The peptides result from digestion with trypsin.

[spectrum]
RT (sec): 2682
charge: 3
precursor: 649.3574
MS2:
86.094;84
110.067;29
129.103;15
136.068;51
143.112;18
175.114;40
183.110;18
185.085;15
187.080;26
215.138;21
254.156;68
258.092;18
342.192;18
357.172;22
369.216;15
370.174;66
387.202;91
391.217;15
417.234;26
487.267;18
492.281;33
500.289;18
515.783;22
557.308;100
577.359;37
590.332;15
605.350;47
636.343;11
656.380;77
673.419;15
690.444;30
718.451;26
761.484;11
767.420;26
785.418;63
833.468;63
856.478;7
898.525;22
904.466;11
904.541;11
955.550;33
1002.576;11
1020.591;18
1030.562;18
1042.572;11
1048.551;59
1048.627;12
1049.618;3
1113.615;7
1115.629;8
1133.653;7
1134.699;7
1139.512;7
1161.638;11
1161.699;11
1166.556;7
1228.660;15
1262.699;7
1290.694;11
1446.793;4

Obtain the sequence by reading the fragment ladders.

The precursor ion at m/z 649.3574 carries charge 3+, so its neutral mass is 1945.050 Da.

y ions, from the C-terminus, starting at water plus a proton (19.018):
y1 175.114: +156.096 = R
y3 387.202: +212.088 = possibly D + P (order not shown)
y4 500.289: +113.087 = L/I
y5 557.308: +57.019 = G
y6 656.380: +99.072 = V
y7 785.418: +129.038 = E
y(n) 1042.572: +257.154 = possibly E + K, or R + T (order not shown)
y(n) 1113.615: +71.043 = A
y(n) 1228.660: +115.045 = D
From the end of the y ladder to the whole peptide (MH+): 717.40 = an unassigned stretch

Series: b; read from: N-terminus; start: a proton (1.007):
b2 254.156: +253.149 = possibly P + R (order not shown)
b3 391.217: +137.061 = H
b4 492.281: +101.064 = T
b5 605.350: +113.069 = L/I
b6 718.451: +113.101 = L/I
b7 833.468: +115.017 = D
b(n) 1048.551: +215.083 = possibly N + T, or Q + S (order not shown)
b(n) 1161.638: +113.087 = L/I
b(n) 1290.694: +129.056 = E
b(n) 1446.793: +156.099 = possibly R, or G + V (order not shown)

Between the cleavages of b 1048.551 and y 1042.572, by the precursor mass: 144.06 = possibly G + S (order not shown)

Sequence with mass gaps: [253.149]HTLLDA[144.06]LEVGL[212.088]R. Any L could be I.

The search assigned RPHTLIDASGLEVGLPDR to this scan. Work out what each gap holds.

- RP: calculated 253.154, observed 253.149
- SG: calculated 144.053, observed 144.06
- PD: calculated 212.080, observed 212.088
Whole peptide: calculated 1945.038 Da, measured 1945.050.

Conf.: 0.99
Explained peaks: 175.114 [y1]; 387.202 [y3]; 500.289 [y4]; 557.308 [y5]; 656.380 [y6]; 785.418 [y7]; 898.525 [y8]; 955.550 [y9]; 1042.572 [y10]; 1113.615 [y11]; 1228.660 [y12]; 254.156 [b2]; 391.217 [b3]; 492.281 [b4]; 605.350 [b5]; 718.451 [b6]; 833.468 [b7]; 417.234 [b7(2+)]; 904.466 [b8]; 1048.551 [b10]; 1161.638 [b11]; 1290.694 [b12]; 1446.793 [b14]; 370.174 [y3-NH3]; 767.420 [y7-H2O]; 487.267 [b9-H2O(2+)]; 1030.562 [b10-H2O]; 515.783 [b10-H2O(2+)]; 577.359 [a5]; 690.444 [a6]; 1133.653 [a11]; 1262.699 [a12]; 215.138 [int. TL]; 86.094 [Imm-L/I]